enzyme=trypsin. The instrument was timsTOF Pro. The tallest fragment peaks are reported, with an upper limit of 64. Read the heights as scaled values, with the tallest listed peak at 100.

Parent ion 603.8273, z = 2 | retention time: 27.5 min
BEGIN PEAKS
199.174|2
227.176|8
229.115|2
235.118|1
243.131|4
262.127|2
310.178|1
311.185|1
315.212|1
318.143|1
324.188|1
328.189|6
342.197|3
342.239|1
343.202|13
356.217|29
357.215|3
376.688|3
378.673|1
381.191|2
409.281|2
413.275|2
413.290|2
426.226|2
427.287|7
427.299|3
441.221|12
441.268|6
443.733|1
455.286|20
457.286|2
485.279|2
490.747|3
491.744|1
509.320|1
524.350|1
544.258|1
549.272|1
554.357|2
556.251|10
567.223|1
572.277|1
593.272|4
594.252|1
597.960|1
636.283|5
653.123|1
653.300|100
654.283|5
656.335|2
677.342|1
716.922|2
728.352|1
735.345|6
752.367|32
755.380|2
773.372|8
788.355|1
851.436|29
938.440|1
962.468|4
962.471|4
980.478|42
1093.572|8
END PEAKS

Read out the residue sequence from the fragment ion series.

Precursor m/z = 603.8273, charge = 2+, neutral mass = 1205.640 Da.

y series read C-terminus first; origin at water plus a proton (19.018):
y 441.221: +422.203 = residues not identified by this step
y 556.251: +115.030 = D
y 653.300: +97.049 = P
y 752.367: +99.067 = V
y 851.436: +99.069 = V
y 980.478: +129.042 = E
y 1093.572: +113.094 = L/I
Subtract the last y ion from the whole peptide (MH+): 113.08 = L/I

b series, N-terminal residue first, counted from a proton (1.007):
b2 227.176: +226.169 = maybe L/I + L/I
b3 356.217: +129.041 = E
b4 455.286: +99.069 = V
b5 554.357: +99.071 = V

Partial sequence: LLEVVPD<gap 422.203>. L stands for leucine or isoleucine, which have the same mass.

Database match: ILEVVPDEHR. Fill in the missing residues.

422.203 = EHR (calculated 422.203)
Whole peptide: calculated 1205.640 Da, measured 1205.640.

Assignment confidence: very high
Marked peaks:
y5: 653.300
y8: 980.478
y6: 752.367
y7: 851.436
b3: 356.217
b4: 455.286
y3: 441.221
y4: 556.251
b2: 227.176
y9: 1093.572
internal LEVV: 441.268
y6-NH3: 735.345
internal EVV: 328.189
y5-NH3: 636.283
y8-H2O: 962.468
y6++: 376.688
y8++: 490.747
b5: 554.357
y7++: 426.226
y5-H2O++: 318.143
internal EVV-H2O: 310.178